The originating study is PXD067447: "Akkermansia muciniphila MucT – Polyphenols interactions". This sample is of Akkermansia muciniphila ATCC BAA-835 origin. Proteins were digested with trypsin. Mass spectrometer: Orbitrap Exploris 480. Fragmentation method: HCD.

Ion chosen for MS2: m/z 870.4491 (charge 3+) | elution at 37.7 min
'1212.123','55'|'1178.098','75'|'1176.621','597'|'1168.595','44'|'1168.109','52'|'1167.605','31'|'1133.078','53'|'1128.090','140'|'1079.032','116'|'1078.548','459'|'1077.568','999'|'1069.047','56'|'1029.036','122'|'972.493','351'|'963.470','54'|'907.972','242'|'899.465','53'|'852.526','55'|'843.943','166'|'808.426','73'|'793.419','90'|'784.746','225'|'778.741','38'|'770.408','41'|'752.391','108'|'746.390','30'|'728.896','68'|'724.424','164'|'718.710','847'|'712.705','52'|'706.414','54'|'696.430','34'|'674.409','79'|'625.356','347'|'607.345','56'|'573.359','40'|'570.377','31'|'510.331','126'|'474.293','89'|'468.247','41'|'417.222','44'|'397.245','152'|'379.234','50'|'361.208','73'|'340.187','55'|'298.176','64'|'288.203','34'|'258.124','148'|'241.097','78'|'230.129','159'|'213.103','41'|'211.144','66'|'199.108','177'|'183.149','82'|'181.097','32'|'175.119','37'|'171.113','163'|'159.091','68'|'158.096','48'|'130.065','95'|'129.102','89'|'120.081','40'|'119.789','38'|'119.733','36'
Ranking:
1. WAPTPLEQTESLEQLRALENGAR: 0.99
Mods: none; Chemical formula: C113H181N33O38; Calculated mass: 2608.3245 Da; Bonds covered: 12 of 22; Taxon: Akkermansia muciniphila; Precursor neutral mass: 2608.325 Da
Peak assignments: imm(W) at 159.091, internal-PT-CO at 171.113, y1 at 175.119, internal-PT-H2O at 181.097, internal-PL-CO at 183.149, internal-PT at 199.108, internal-PL at 211.144, a2 at 230.129, b2 at 258.124, internal-PLE at 340.187, y4 at 417.222, internal-PLEQ at 468.247, y13(2+) at 728.896, y20(3+) at 752.391, y21(3+) at 784.746, y14(2+) at 793.419, y22(3+) at 808.426, y15(2+) at 843.943, y16-NH3(2+) at 899.465, y16(2+) at 907.972, y17(2+) at 972.493, y18(2+) at 1029.036, y19-NH3(2+) at 1069.047, y19(2+) at 1077.568, y20(2+) at 1128.090, y21-H2O(2+) at 1167.605, y21-NH3(2+) at 1168.109, y21(2+) at 1176.621, y22(2+) at 1212.123